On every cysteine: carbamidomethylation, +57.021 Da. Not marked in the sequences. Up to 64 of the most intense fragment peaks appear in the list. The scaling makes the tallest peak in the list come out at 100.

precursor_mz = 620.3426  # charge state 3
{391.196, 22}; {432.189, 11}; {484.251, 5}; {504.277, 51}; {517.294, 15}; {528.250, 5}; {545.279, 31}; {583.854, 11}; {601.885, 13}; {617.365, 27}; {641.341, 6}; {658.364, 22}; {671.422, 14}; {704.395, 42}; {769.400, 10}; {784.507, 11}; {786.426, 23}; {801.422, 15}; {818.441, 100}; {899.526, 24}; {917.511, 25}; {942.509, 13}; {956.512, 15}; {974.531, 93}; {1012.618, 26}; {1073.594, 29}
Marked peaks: 391.20 (y3 +SER) | 504.28 (y4 +I) | 617.37 (y5 +I) | 704.40 (y6 +S) | 818.44 (y7 +N) | 917.51 (y8 +V) | 974.53 (y9 +G) | 1073.59 (y10 +V) | 432.19 (b4) | 545.28 (b5 +I) | 658.36 (b6 +L) | 786.43 (b7 +Q) | 942.51 (b9 +VG) | 801.42 (y7-17) | 956.51 (y9-18) | 528.25 (b5-17) | 641.34 (b6-17) | 769.40 (b7-17)
Leading candidate: NLM(ox)GILQVGVNSIISER
Chance of being right: 0.99
Modified residues: oxidation on M3 | Formula: C79H139N23O26S | Bond coverage: 11 of 16 | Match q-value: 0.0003 | Neutral mass: 1858.006 Da

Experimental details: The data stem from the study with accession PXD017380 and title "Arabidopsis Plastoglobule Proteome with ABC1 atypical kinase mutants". Species sampled: Arabidopsis thaliana. Experimental condition: strain: Col-0; time: 2.5 weeks growth; medium: soil, 16 hour photoperiod. Protein digestion was performed with trypsin. MS used: Q Exactive.